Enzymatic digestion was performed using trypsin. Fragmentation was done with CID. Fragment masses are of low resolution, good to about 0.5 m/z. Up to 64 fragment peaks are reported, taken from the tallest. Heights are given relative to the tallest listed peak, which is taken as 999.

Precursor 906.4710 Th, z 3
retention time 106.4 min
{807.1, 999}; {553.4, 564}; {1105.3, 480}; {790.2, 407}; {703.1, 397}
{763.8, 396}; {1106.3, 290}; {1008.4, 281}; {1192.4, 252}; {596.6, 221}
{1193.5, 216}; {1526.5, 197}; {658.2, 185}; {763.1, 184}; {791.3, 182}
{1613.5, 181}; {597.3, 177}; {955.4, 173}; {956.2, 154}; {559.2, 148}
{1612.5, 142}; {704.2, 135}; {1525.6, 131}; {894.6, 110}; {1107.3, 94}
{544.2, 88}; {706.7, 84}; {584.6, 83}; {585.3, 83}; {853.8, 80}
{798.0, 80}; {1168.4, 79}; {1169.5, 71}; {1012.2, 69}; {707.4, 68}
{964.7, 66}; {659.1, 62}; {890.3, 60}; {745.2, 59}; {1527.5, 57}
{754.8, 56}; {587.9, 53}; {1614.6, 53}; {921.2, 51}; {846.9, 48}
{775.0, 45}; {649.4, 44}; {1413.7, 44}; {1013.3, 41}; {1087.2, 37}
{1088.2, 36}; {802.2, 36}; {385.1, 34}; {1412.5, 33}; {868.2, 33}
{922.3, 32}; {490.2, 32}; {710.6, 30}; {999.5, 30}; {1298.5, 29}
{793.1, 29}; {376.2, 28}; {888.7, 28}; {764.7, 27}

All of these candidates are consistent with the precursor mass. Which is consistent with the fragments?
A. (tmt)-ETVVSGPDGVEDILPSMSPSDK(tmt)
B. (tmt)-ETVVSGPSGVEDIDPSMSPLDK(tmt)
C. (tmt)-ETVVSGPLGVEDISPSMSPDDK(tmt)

(tmt)-ETVVSGPLGVEDISPSMSPDDK(tmt), listed as C.

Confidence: 99%
Peak identities:
b14^2	807.1
y8^2	553.4
y8	1105.3
y5	790.2
y4	703.1
b13^2	763.8
y8 iso1	1106.3
y7	1008.4
y9	1192.4
y9^2	596.6
y9 iso1	1193.5
b4	658.2
y5 iso1	791.3
b17-H2O^2	955.4
b3	559.2
y4 iso1	704.2
b13	1525.6
b12^2	706.7
b10^2	584.6
b10	1168.4
b10 iso1	1169.5
b8	1012.2
b4 iso1	659.1
b5	745.2
y6	921.2
b11^2	649.4
b8 iso1	1013.3
b6	802.2
b12	1412.5
y6 iso1	922.3
y11^2	710.6